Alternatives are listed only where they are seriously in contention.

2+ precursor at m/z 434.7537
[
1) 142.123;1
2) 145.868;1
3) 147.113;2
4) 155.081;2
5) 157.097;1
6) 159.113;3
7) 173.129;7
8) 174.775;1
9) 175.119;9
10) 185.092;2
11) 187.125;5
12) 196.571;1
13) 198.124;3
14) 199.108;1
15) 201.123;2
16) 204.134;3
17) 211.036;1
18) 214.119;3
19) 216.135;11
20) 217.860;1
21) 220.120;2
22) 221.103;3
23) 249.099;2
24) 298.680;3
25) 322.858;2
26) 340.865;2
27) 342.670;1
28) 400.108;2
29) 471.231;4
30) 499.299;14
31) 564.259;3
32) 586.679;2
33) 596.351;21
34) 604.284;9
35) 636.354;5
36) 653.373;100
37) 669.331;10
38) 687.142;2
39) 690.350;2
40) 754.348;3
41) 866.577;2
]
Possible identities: {"SKGPPVQR": "95%"}
Chemical formula: C37H65N13O11 | Monoisotopic mass: 867.4926 Da | Mass error: +0.2 ppm | Intensity explained: 66% | Bonds covered: 4 of 7 | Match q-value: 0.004 | Precursor neutral mass: 867.493 Da
Marked peaks:
int(GP): 155.08
y1: 175.12
b2-18: 198.12
b2-17: 199.11
b2: 216.14
y5(2+): 298.68
y4: 499.30
y5: 596.35
y6-17: 636.35
y6: 653.37

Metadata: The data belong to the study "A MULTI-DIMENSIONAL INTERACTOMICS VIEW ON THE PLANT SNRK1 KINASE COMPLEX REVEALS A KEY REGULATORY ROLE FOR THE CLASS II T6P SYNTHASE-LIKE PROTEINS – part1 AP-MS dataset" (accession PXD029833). Material from Arabidopsis thaliana was analysed. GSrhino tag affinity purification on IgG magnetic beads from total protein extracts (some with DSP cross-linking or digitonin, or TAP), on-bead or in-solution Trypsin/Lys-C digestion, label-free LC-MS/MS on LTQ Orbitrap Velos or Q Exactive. The sample was digested using trypsin.